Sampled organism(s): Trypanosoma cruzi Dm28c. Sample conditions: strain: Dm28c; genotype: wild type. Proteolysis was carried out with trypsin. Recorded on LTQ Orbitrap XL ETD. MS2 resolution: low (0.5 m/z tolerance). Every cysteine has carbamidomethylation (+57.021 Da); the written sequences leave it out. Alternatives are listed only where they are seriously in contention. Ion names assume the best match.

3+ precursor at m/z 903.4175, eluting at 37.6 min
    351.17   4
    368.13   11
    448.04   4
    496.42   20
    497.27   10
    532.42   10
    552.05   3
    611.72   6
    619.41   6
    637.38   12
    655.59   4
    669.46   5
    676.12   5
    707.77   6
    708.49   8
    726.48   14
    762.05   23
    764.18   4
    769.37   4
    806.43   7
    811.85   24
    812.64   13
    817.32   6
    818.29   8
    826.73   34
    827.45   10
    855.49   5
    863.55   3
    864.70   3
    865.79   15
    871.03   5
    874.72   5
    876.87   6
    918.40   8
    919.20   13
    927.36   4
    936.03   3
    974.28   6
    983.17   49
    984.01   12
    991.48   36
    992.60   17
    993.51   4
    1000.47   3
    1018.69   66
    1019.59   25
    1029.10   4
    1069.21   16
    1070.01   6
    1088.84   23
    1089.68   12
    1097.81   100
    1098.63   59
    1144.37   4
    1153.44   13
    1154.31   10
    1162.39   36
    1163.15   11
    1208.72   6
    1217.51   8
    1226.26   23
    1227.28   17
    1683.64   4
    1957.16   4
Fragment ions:
532.42: y5
669.46: y6 +H
991.48: y9 +PPQ
496.42: y9++
676.12: y12++ +ETE
726.48: y13++ +T
762.05: y14++ +A
826.73: y15++ +E
918.40: y17++ +AL
983.17: y18++ +E
1018.69: y19++ +A
1069.21: y20++ +T
1097.81: y21++ +G
1162.39: y22++ +E
1226.26: y23++ +Q
811.85: y23-H2O+++
368.13: b3-H2O
855.49: b8-H2O
927.36: b9-NH3
1088.84: b20++ or y21-H2O++
1153.44: y22-H2O++ or y22-NH3++
992.60: y9 isotope
Best hit: EQQEGTAEALEATETEPPQHGSNVR (prob. 99%)
Formula: C110H174N34O46
Mass error: -0.5 ppm
Share of listed intensity explained: 60%
Bond coverage: 14 of 24
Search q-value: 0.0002
Neutral mass: 2707.231 Da
Order not shown by the fragments: E1-Q2, A9-L10, E14-E16, P17-Q19, G21-R25